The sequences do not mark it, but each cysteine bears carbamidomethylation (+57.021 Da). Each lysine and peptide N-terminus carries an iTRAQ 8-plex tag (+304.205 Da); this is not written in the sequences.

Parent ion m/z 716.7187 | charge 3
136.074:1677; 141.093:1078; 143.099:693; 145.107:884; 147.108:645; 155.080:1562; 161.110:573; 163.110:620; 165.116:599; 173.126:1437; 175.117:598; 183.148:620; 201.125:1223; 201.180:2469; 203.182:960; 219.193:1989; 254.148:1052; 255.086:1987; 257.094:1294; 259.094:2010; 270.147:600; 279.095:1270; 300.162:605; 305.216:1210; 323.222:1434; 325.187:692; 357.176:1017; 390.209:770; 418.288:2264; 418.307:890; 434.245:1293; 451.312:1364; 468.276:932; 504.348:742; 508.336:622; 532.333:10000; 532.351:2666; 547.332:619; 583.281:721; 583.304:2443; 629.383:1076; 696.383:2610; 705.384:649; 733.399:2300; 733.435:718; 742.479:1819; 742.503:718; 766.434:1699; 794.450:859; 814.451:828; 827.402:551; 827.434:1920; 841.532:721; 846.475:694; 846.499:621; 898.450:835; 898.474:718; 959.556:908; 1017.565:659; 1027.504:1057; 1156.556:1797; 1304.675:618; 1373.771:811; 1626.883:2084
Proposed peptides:
1. YDLMAEEILGNSGK [99%]
Modifications: only the fixed ones | Calculated monoisotopic mass: 2147.1394 Da | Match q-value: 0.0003 | Measured neutral mass: 2147.134 Da | Stretches of unproven order: G10-S12
Identified fragments:
136.074:1677 [Y immonium]; 141.093:1078 [unknown]; 143.099:693 [unknown]; 145.107:884 [unknown]; 147.108:645 [unknown]; 155.080:1562 [unknown]; 161.110:573 [unknown]; 163.110:620 [unknown]; 165.116:599 [unknown]; 173.126:1437 [unknown]; 175.117:598 [unknown]; 183.148:620 [unknown]; 201.125:1223 [unknown]; 201.180:2469 [unknown]; 203.182:960 [unknown]; 219.193:1989 [unknown]; 254.148:1052 [unknown]; 255.086:1987 [unknown]; 257.094:1294 [unknown]; 259.094:2010 [unknown]; 270.147:600 [unknown]; 279.095:1270 [unknown]; 300.162:605 [unknown]; 305.216:1210 [unknown]; 323.222:1434 [unknown]; 325.187:692 [unknown]; 357.176:1017 [unknown]; 390.209:770 [unknown]; 418.288:2264 [unknown]; 418.307:890 [unknown]; 434.245:1293 [unknown]; 451.312:1364 [y1]; 468.276:932 [b1]; 504.348:742 [unknown]; 508.336:622 [y2]; 532.333:10000 [unknown]; 532.351:2666 [unknown]; 547.332:619 [unknown]; 583.281:721 [unknown]; 583.304:2443 [b2]; 629.383:1076 [unknown]; 696.383:2610 [b3]; 705.384:649 [unknown]; 733.399:2300 [unknown]; 733.435:718 [unknown]; 742.479:1819 [unknown]; 742.503:718 [unknown]; 766.434:1699 [y5]; 794.450:859 [unknown]; 814.451:828 [unknown]; 827.402:551 [unknown]; 827.434:1920 [b4]; 841.532:721 [unknown]; 846.475:694 [unknown]; 846.499:621 [unknown]; 898.450:835 [unknown]; 898.474:718 [b5]; 959.556:908 [unknown]; 1017.565:659 [unknown]; 1027.504:1057 [b6]; 1156.556:1797 [b7]; 1304.675:618 [y10-17]; 1373.771:811 [unknown]; 1626.883:2084 [unknown]

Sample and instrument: Material from Arachis hypogaea was analysed. The sample: run type: fraction series; material: shell; extract: high-pH reversed-phase peptide fraction; itraq channels: mixed treatment conditions. Proteolysis: trypsin. Data acquired on TripleTOF 5600.